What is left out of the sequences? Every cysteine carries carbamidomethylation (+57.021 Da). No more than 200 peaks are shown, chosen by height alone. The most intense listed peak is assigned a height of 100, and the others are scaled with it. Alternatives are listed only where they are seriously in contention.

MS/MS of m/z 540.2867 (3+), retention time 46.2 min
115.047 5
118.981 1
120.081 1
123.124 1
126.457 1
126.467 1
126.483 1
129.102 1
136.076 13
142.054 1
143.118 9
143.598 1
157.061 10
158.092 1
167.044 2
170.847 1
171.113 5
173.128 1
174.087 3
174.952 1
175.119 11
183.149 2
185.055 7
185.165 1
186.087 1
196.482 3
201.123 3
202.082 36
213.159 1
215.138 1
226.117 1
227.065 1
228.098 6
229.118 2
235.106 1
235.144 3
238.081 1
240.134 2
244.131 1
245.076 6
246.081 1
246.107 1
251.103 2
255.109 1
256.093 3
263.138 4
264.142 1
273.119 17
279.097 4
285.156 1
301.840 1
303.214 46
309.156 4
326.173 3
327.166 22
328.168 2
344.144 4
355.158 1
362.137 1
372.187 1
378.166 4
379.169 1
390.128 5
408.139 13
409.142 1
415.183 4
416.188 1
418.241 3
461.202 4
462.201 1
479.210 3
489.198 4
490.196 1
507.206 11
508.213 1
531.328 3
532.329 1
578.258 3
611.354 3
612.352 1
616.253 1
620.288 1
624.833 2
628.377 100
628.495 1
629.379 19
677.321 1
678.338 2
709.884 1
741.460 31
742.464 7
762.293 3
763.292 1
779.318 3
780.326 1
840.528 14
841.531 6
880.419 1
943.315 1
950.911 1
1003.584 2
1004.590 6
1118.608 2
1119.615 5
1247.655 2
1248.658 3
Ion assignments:
175.12 y1+ +R
303.21 y2+ +K
418.24 y3+ +D
531.33 y4+ +I
628.38 y5+ +P
741.46 y6+ +I
840.53 y7+ +V
1003.58 y8+ +Y
1118.61 y9+ +D
1247.66 y10+ +E
202.08 b2+ +SN
273.12 b3+ +A
372.19 b4+ +V
616.25 b6+ +ED
779.32 b7+ +Y
158.09 y1-NH3+
143.60 y2-NH3++
611.35 y5-NH3+
185.06 b2-NH3+
255.11 b3-H2O+
256.09 b3-NH3+
355.16 b4-NH3+
762.29 b7-NH3+
174.09 a2+
143.12 AV-CO internal
171.11 AV internal
185.17 VI-CO internal
186.09 NA internal
201.12 VE-CO internal
213.16 VI internal
227.07 ED-H2O internal
229.12 VE internal
235.14 YV-CO internal
244.13 DK internal
245.08 ED internal
251.10 DY-CO internal
263.14 YV internal
279.10 DY internal
285.16 NAV internal
344.14 VED internal
378.17 DYV internal
390.13 EDY-H2O internal
408.14 EDY internal
415.18 AVED internal
507.21 VEDY internal
136.08 immonium Y
246.08 ED internal M+1
264.14 YV internal M+1
379.17 DYV internal M+1
409.14 EDY internal M+1
416.19 AVED internal M+1
508.21 VEDY internal M+1
532.33 y4+ M+1
612.35 y5-NH3+ M+1
629.38 y5+ M+1
742.46 y6+ M+1
763.29 b7-NH3+ M+1
780.33 b7+ M+1
841.53 y7+ M+1
1248.66 y10+ M+1
ID: SNAVEDYVIPIDKR, very strong, 99%
Modifications: none
Formula: C71H115N19O24
Precursor mass error: +1.3 ppm
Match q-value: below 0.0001
Taxon: Sordaria macrospora
Order not fixed by the main ion series: S1-N2

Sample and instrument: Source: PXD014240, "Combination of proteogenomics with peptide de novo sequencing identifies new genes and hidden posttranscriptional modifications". Organism(s): Sordaria macrospora. Sample details: strain: R19027 (wild type); genotype: wild type; genome: PRJNA391581; material: mycelium; time: 7 days; medium: BMM liquid medium; method: trypsin digestion, pH 8. The protein sample was treated with trypsin for digestion.